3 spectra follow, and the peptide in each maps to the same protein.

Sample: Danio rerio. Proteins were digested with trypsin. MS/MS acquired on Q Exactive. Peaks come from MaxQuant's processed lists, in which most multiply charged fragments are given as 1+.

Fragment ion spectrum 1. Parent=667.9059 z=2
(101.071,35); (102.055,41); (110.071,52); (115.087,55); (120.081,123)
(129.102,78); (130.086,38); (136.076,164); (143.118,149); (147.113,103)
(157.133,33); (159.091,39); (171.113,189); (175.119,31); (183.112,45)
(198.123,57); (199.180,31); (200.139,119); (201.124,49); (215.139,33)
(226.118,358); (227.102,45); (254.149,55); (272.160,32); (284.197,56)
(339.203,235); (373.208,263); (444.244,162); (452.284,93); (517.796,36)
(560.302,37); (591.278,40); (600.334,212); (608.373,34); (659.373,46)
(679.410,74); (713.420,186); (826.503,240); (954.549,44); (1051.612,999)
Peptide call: GLLPQLIGVAPEK (99%)
Fragment assignments:
| m/z | ion |
|---|---|
| 147.113 | y1 |
| 373.208 | y3 |
| 444.244 | y4 |
| 600.334 | y6 |
| 713.420 | y7 |
| 826.503 | y8 |
| 1051.612 | y10 |
| 171.113 | b2 |
| 284.197 | b3 |
| 129.102 | y1-H2O |
| 130.086 | y1-NH3 |
| 517.796 | y10-NH3++ |
| 143.118 | a2 |
| 198.123 | internal PQ-CO |
| 226.118 | internal PQ |
| 227.102 | internal PE |
| 339.203 | internal LPQ |
| 452.284 | internal LLPQ |
| 608.373 | internal PQLIGV |
| 101.071 | imm(Q) |
| 102.055 | imm(E) |

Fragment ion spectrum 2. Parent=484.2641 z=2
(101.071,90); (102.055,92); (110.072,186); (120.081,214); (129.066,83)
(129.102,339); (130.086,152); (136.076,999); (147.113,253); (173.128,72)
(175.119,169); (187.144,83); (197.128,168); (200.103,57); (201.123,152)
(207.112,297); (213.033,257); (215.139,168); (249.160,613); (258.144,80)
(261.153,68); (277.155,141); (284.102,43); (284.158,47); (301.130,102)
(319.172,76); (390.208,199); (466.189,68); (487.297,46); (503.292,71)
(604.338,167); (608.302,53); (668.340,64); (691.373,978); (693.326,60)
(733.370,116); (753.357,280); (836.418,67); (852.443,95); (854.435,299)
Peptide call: IYSTLAGSR (99%)
Fragment assignments:
| m/z | ion |
|---|---|
| 175.119 | y1 |
| 319.172 | y3 |
| 390.208 | y4 |
| 503.292 | y5 |
| 604.338 | y6 |
| 691.373 | y7 |
| 854.435 | y8 |
| 277.155 | b2 |
| 836.418 | y8-H2O |
| 249.160 | a2 |
| 101.071 | internal AG-CO |
| 129.066 | internal AG |
| 187.144 | internal TL-CO |
| 197.128 | internal TL-H2O |
| 215.139 | internal TL |
| 136.076 | imm(Y) |

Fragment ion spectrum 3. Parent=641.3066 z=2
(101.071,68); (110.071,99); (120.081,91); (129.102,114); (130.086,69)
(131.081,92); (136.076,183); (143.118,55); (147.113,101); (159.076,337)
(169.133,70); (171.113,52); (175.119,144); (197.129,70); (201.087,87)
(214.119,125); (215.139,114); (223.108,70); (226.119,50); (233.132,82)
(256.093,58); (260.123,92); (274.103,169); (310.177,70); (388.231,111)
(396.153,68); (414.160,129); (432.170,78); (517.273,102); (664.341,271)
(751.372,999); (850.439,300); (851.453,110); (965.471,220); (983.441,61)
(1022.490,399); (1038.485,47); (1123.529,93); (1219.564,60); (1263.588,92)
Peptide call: TGTGDVSFENVR (99%)
Fragment assignments:
| m/z | ion |
|---|---|
| 175.119 | y1 |
| 388.231 | y3 |
| 517.273 | y4 |
| 664.341 | y5 |
| 751.372 | y6 |
| 850.439 | y7 |
| 965.471 | y8 |
| 1022.490 | y9 |
| 1123.529 | y10 |
| 159.076 | b2 |
| 260.123 | b3 |
| 432.170 | b5 |
| 414.160 | b5-H2O |
| 131.081 | a2 |
| 214.119 | internal NV |
| 256.093 | internal TGD-H2O |
| 274.103 | internal TGD |
| 120.081 | imm(F) |

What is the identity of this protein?
Calcium-binding mitochondrial carrier protein Aralar1 (slc25a12, Q6PFM3).

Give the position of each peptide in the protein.
TGTGDVSFENVR (102-113), IYSTLAGSR (236-244), GLLPQLIGVAPEK (393-405).

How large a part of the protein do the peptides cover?
Residue count: 34 covered of 682 total (5%).